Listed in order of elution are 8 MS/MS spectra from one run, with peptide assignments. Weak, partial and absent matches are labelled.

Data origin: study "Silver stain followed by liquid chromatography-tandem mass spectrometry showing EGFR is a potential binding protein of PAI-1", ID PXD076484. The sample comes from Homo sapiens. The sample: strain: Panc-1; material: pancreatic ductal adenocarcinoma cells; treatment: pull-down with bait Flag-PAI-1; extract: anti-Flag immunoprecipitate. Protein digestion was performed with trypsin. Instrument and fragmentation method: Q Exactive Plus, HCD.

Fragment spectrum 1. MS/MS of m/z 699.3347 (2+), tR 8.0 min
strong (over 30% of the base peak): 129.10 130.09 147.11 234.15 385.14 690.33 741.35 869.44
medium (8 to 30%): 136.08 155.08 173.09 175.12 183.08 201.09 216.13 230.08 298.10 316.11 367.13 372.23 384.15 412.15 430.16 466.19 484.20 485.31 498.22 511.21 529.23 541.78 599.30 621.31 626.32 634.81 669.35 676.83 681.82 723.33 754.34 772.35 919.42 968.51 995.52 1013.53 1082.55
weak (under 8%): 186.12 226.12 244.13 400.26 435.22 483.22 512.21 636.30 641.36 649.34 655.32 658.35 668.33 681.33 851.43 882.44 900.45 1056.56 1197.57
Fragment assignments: y1-H2O+ 129.10, y1-NH3+ 130.09, y1+ 147.11, a2+ 173.09, b2-H2O+ 183.08, b2+ 201.09, y2-H2O+ 216.13, DN internal 230.08, y2+ 234.15, KD internal 244.13, b3-H2O+ 298.10, b3+ 316.11, y3-H2O+ 367.13, KDK internal 372.23, y3+ 385.14, b4-H2O+ 412.15, b4+ 430.16, y7++ 435.22, KDKL internal 485.31, y4+ 498.22, b5-H2O+ 511.21, b5+ 529.23, y9++ 541.78, y10++ 599.30, y5+ 626.32, y11++ 634.81, precursor-H2O++ 690.33, y6-H2O+ 723.33, y6+ 741.35, b7-H2O+ 754.34, b7+ 772.35, y7-H2O+ 851.43, y7+ 869.44, b8-H2O+ 882.44, b8+ 900.45, y8+ 968.51, b9-H2O+ 995.52, b9+ 1013.53, y9+ 1082.55, y10+ 1197.57
Best hit: EADNVKDKLC(+47.98)SK
Assignment confidence: strong
Other contenders: none close
Formula: C55H96N16O24S
Intensity explained: 79%

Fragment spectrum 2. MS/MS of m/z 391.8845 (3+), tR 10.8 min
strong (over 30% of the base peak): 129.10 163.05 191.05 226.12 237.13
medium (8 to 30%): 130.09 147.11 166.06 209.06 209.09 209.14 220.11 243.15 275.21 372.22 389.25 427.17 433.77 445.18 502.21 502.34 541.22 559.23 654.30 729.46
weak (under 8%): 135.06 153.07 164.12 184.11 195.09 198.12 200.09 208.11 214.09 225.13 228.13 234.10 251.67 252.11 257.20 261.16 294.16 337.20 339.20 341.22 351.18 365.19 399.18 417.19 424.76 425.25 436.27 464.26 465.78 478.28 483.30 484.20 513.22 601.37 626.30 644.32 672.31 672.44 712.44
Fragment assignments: y1-H2O+ 129.10, y1-NH3+ 130.09, y1+ 147.11, b2-H2O+ 191.05, HG internal 195.09, b2+ 209.06, VH-CO internal 209.14, b4-H2O++ 214.09, IN internal 228.13, VH internal 237.13, NK internal 243.15, y4++ 251.67, HGG internal 252.11, y2-H2O+ 257.20, y2+ 275.21, GVH internal 294.16, LIN internal 341.22, GVHG internal 351.18, HGGL internal 365.19, y3-NH3+ 372.22, y3+ 389.25, a4+ 417.19, y8-NH3++ 425.25, b4-H2O+ 427.17, y8++ 433.77, b4+ 445.18, y9++ 483.30, b5-H2O+ 484.20, b5+ 502.21, y4+ 502.34, b6-H2O+ 541.22, b6+ 559.23, a7+ 644.32, b7-H2O+ 654.30, b7+ 672.31, y6+ 672.44, y7-NH3+ 712.44, y7+ 729.46
Best hit: EGVHGGLINKK with a sodium ion in place of a proton (+21.982 Da) (unlocalised)
Assignment confidence: strong
Other contenders: none close

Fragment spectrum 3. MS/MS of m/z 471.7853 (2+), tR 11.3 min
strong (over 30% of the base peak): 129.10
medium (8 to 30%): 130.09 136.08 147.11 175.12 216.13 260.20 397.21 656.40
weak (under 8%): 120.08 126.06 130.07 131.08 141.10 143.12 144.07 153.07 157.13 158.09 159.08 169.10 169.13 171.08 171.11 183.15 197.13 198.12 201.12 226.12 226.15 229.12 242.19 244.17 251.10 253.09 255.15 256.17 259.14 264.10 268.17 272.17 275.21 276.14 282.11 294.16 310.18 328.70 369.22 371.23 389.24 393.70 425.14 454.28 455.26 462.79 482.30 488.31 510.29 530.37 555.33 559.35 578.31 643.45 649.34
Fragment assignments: y1-H2O+ 129.10, y1-NH3+ 130.09, a2+ 131.08, y1+ 147.11, b2+ 159.08, y2-H2O+ 242.19, y2+ 260.20, PAV internal 268.17, y6++ 328.70, y3-H2O+ 371.23, y3+ 389.24, PAVE internal 397.21, b5+ 455.26, y4+ 488.31, PAVEI internal 510.29, y5+ 559.35, y6+ 656.40
Best hit: ASKPAVEIK
Assignment confidence: very strong
Other contenders: none close
Formula: C42H75N11O13
Intensity explained: 51%

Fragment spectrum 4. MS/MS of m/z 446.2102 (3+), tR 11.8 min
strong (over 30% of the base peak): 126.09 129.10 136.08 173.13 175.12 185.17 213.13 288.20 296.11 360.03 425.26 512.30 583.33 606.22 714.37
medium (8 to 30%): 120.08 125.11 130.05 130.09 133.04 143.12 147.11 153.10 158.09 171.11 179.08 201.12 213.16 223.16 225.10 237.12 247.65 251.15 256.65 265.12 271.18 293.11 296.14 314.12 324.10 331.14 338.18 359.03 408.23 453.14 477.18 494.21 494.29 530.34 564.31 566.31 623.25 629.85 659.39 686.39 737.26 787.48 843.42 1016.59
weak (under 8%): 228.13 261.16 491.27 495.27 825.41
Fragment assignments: imm. C(cam) 133.04, imm. Y 136.08, a1+ 143.12, y1-NH3+ 158.09, b1+ 171.11, y1+ 175.12, y3++ 213.13, HL-CO internal 223.16, SH internal 225.10, y4-H2O++ 247.65, HL internal 251.15, y4++ 256.65, YE-CO internal 265.12, y2-NH3+ 271.18, y2+ 288.20, YE internal 293.11, C(+57.02)Y-CO internal 296.11, ASH internal 296.14, b2-NH3+ 314.12, C(+57.02)Y internal 324.10, b2+ 331.14, SHL internal 338.18, y3-NH3+ 408.23, y3+ 425.26, C(+57.02)YE internal 453.14, b3-NH3+ 477.18, b3+ 494.21, y4-H2O+ 494.29, y4-NH3+ 495.27, y4+ 512.30, y5-NH3+ 566.31, y5+ 583.33, b4-NH3+ 606.22, b4+ 623.25, y6+ 714.37, b5-NH3+ 737.26, y7-H2O+ 825.41, y7+ 843.42
Best hit: (+42.01)-KC(+57.02)YEMASHLR
Assignment confidence: strong
Other contenders: none close
Formula: C56H89N17O17S2
Intensity explained: 65%

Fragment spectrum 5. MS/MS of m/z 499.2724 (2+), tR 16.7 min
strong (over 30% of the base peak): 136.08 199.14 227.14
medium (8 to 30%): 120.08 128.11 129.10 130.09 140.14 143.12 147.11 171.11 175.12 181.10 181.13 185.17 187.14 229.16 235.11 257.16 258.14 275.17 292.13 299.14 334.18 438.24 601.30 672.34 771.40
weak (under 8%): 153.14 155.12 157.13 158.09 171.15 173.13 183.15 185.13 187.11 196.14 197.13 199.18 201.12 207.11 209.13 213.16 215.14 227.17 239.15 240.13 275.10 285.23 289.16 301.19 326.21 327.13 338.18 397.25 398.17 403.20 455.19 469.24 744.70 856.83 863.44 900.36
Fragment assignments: y1-H2O+ 129.10, y1-NH3+ 130.09, imm. Y 136.08, VA-CO internal 143.12, y1+ 147.11, VA internal 171.11, LV-CO internal 185.17, a2+ 199.14, AY-CO internal 207.11, b2-H2O+ 209.13, LV internal 213.16, b2+ 227.14, AY internal 235.11, y2-H2O+ 257.16, y2-NH3+ 258.14, y2+ 275.17, YQ internal 292.13, YY-CO internal 299.14, b3+ 326.21, YY internal 327.13, VAY internal 334.18, b4+ 397.25, AYY internal 398.17, y3+ 438.24, YYQ internal 455.19, y4+ 601.30, y5+ 672.34, y6+ 771.40
Best hit: (+42.01)-ALVAYYQK
Assignment confidence: strong
Other contenders: none close
Formula: C48H72N10O13
Intensity explained: 68%

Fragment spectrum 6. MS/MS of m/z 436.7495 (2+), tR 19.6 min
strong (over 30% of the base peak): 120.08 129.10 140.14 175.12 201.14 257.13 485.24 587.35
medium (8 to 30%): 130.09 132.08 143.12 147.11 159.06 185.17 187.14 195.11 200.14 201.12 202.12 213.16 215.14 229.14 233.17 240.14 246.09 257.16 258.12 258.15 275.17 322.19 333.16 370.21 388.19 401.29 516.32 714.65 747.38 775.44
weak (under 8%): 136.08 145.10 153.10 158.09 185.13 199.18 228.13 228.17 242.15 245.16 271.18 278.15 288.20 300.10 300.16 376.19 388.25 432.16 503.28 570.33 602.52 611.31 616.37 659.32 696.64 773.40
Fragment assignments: y1-H2O+ 129.10, y1-NH3+ 130.09, y1+ 147.11, y2-H2O+ 257.16, y2-NH3+ 258.15, y2+ 275.17, y3+ 388.25, b4+ 485.24
Best hit: KNQNIQK
Assignment confidence: very weak
Other contenders: QQIDQLK, very weak
More than one peptide fits the precursor and some of the fragments.

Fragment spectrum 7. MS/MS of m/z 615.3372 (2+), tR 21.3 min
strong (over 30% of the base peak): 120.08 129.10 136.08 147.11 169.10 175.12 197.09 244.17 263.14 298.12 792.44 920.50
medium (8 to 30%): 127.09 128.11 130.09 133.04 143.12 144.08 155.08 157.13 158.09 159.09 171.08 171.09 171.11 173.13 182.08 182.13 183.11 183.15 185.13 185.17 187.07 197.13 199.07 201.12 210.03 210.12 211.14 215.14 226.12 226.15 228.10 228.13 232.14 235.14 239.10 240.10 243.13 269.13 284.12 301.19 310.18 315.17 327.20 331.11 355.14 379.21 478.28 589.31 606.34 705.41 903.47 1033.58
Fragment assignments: imm. F 120.08, y1-NH3+ 158.09, a2+ 169.10, y1+ 175.12, b2+ 197.09, y2+ 232.14, b3+ 310.18, QSV internal 315.17, VQV internal 327.20, y3+ 379.21, y4+ 478.28, y5-NH3+ 589.31, y5+ 606.34, y6+ 705.41, y7+ 792.44, y8-NH3+ 903.47, y8+ 920.50, y9+ 1033.58
Best hit: (+42.01)-GPLQSVQVFGR
Assignment confidence: strong
Other contenders: none close
Formula: C55H88N16O16
Intensity explained: 36%

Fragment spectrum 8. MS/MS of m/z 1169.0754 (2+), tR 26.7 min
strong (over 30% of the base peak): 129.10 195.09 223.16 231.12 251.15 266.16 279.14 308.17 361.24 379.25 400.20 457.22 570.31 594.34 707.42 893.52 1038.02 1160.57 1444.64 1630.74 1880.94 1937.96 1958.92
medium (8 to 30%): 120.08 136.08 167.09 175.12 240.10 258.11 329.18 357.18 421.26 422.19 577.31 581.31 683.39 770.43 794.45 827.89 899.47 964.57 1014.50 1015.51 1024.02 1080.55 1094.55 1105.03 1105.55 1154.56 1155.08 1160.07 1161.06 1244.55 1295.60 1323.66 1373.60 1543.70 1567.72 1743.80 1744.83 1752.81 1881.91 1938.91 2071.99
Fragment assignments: GH-CO internal 167.09, GH internal 195.09, HI-CO internal 223.16, HI internal 251.15, b2+ 266.16, LGH internal 308.17, ISQ internal 329.18, b3-H2O+ 361.24, b3+ 379.25, y3+ 400.20, LLGH internal 421.26, y4+ 457.22, y5+ 570.31, b5-NH3+ 577.31, b5+ 594.34, y6+ 683.39, b6+ 707.42, y7+ 770.43, b7+ 794.45, b15++ 827.89, b8+ 893.52, y8+ 899.47, b9+ 964.57, y9+ 1014.50, b19++ 1038.02, b20++ 1094.55, y20++ 1105.03, precursor-H2O++ 1160.07, precursor-NH3++ 1160.57, y11+ 1244.55, b12+ 1323.66, y12+ 1373.60, y13+ 1444.64, y14+ 1543.70, b14+ 1567.72, y15+ 1630.74, y16+ 1743.80, b17+ 1880.94, b18+ 1937.96, y18+ 1958.92, y19+ 2071.99
Best hit: KHISQISVAEDDDESLLGHLM
Assignment confidence: very strong
Other contenders: none close
Formula: C99H161N27O36S
Intensity explained: 72%